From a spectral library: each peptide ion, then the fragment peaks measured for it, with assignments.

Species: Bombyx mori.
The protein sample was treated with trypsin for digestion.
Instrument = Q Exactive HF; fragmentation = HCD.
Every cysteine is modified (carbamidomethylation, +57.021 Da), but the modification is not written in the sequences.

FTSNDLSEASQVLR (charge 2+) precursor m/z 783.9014
[
120.081 (int. 47.1) (imm(F))
129.103 (int. 19.1)
136.076 (int. 28.0)
147.113 (int. 7.3)
159.092 (int. 6.9)
175.119 (int. 27.9) (y1)
176.107 (int. 19.7)
195.077 (int. 22.2)
201.124 (int. 7.0) (int. LS)
212.104 (int. 21.7)
221.129 (int. 23.9) (a2)
231.113 (int. 10.4) (b2-H2O)
249.124 (int. 14.2) (b2)
258.146 (int. 24.2)
286.140 (int. 10.8)
288.204 (int. 10.6) (y2)
317.110 (int. 13.9) (int. SND)
318.146 (int. 7.5) (b3-H2O)
565.227 (int. 8.7) (b5)
602.364 (int. 20.5) (y5)
673.401 (int. 32.1) (y6)
707.365 (int. 19.2)
707.698 (int. 18.0)
708.031 (int. 7.3)
713.036 (int. 12.1)
713.371 (int. 22.3)
713.705 (int. 13.0)
774.889 (int. 12.6) (precursor-H2O++)
802.444 (int. 31.2) (y7)
839.391 (int. 6.9)
889.476 (int. 100.0) (y8)
917.473 (int. 11.6)
963.505 (int. 8.5)
964.005 (int. 11.6)
979.459 (int. 10.4)
1002.561 (int. 39.2) (y9)
1045.531 (int. 11.4)
1117.589 (int. 24.7) (y10)
1231.632 (int. 17.0) (y11)
1318.664 (int. 40.6) (y12)
]
Chance of being right: 99%

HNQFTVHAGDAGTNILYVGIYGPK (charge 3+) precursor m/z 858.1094
[
120.081 (int. 25.0) (imm(F))
129.103 (int. 39.3) (y1-H2O)
136.076 (int. 49.9) (imm(Y))
147.113 (int. 15.6) (y1)
207.088 (int. 14.2)
244.166 (int. 32.5) (y2)
252.110 (int. 56.9) (b2)
301.188 (int. 50.1) (y3)
362.158 (int. 12.5) (b3-H2O)
432.710 (int. 37.8) (b7++)
464.252 (int. 52.6) (y4)
468.229 (int. 16.4) (b8++)
554.254 (int. 52.0) (b10++)
589.772 (int. 28.3) (b11++)
610.273 (int. 12.6) (b5-H2O)
618.283 (int. 22.1) (b12++)
634.357 (int. 65.5) (y6)
659.802 (int. 22.8) (b13-H2O++)
668.807 (int. 19.2) (b13++)
709.342 (int. 22.7) (b6-H2O)
716.823 (int. 26.4) (b14-H2O++)
725.828 (int. 86.7) (b14++)
727.354 (int. 47.4) (b6)
733.427 (int. 47.3) (y7)
768.373 (int. 18.3)
782.371 (int. 61.6) (b15++)
838.912 (int. 34.5) (b16++)
852.102 (int. 20.0) (precursor-H2O+++)
852.434 (int. 51.2) (precursor-NH3+++)
864.413 (int. 18.0) (b7)
896.490 (int. 91.2) (y8)
920.446 (int. 15.6) (b17++)
923.484 (int. 12.8) (y18++)
970.468 (int. 13.2)
1009.575 (int. 100.0) (y9)
1122.661 (int. 21.6) (y10)
1218.126 (int. 12.0) (y23++)
1236.706 (int. 21.4) (y11)
1394.775 (int. 17.9) (y13)
1637.858 (int. 14.4) (y16)
]
Chance of being right: 99%